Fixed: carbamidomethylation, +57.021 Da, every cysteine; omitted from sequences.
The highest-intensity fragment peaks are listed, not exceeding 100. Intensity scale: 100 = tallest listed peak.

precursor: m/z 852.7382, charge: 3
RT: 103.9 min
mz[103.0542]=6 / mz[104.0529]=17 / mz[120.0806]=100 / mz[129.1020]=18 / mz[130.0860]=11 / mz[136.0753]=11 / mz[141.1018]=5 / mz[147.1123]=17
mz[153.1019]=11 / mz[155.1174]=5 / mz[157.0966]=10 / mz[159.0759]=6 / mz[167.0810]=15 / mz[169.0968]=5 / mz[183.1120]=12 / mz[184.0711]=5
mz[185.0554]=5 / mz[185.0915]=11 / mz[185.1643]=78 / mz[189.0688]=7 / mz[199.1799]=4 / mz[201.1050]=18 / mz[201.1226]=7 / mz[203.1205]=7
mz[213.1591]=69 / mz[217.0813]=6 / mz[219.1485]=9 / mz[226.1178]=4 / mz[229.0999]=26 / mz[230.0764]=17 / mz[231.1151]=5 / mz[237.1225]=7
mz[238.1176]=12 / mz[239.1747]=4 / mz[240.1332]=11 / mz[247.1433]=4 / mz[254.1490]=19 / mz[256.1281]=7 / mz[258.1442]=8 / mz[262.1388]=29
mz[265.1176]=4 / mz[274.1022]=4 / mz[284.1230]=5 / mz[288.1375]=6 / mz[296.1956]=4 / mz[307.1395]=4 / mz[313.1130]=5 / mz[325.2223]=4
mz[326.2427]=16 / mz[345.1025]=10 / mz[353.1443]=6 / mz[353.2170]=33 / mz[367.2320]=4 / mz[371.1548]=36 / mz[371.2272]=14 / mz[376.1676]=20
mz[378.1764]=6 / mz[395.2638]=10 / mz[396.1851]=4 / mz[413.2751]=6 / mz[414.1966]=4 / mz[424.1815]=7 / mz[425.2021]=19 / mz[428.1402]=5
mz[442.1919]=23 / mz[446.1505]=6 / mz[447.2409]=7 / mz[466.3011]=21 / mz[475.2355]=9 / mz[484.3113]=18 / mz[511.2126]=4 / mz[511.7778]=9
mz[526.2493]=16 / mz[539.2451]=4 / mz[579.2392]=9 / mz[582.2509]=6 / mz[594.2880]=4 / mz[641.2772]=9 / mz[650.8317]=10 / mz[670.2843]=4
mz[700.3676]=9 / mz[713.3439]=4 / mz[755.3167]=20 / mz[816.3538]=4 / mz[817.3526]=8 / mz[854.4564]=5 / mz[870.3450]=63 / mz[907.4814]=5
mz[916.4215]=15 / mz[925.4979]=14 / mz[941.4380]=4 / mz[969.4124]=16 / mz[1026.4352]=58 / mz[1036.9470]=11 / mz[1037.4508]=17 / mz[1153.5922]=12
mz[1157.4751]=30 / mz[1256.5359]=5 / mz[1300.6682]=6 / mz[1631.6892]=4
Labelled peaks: y1 at 147.1123, y2 at 262.1388, y3 at 425.2021, y4 at 526.2493, y5 at 641.2772, y6 at 755.3167, y7 at 870.3450, y8 at 969.4124, y9 at 1026.4352, y10 at 1157.4751, y10^2+ at 579.2392, y11 at 1256.5359, y14 at 1631.6892, y14^2+ at 816.3538, y19^2+ at 1036.9470, b2 at 213.1591, b3 at 326.2427, b4 at 413.2751, b5 at 484.3113, b9 at 854.4564, b10 at 925.4979, b12 at 1153.5922, b13 at 1300.6682, y1-H2O at 129.1020, y1-NH3 at 130.0860, b4-H2O at 395.2638, b5-H2O at 466.3011, b10-H2O at 907.4814, a2 at 185.1643, internal AP-CO at 141.1018, internal GV at 157.0966, internal SA at 159.0759, internal PS-H2O at 167.0810, internal AP at 169.0968, internal IS-H2O at 183.1120, internal PS at 185.0915, internal MG at 189.0688, internal PM-CO at 201.1050, internal IS at 201.1226, internal VM-CO at 203.1205, internal DT at 217.0813, internal FV-CO at 219.1485, internal PM at 229.0999, internal N(+0.98)N at 230.0764, internal VM at 231.1151, internal TY-CO at 237.1225, internal SAP-H2O at 238.1176, internal FV at 247.1433, internal SAP at 256.1281, internal TY at 265.1176, internal SAD at 274.1022, internal DAP at 284.1230, internal VMG at 288.1375, internal N(+0.98)ND at 345.1025, internal PSAD at 371.1548, internal PMF at 376.1676, internal PSADA at 442.1919, internal N(+0.98)NDT at 446.1505, internal PMFV at 475.2355, internal PSADAP at 539.2451, imm(M) at 104.0529, imm(F) at 120.0806, imm(Y) at 136.0753, y19^2+ iso1 at 1037.4508
Peptide candidates: {"VIISAPSADAPMFVMGVN(+0.98)NDTYDK": "98%"}
PTMs: deamidation on N18
Chemical formula: C112H174N26O38S2
Mass error: +0.2 ppm
Bond coverage: 18 of 23
Residues whose order the peaks leave open: V1-I2, P6-D9, P11-M12

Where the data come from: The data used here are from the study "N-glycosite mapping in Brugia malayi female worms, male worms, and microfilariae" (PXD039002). Taxonomy: Brugia malayi. The protease used was trypsin. Data were collected with HCD fragmentation on Q Exactive.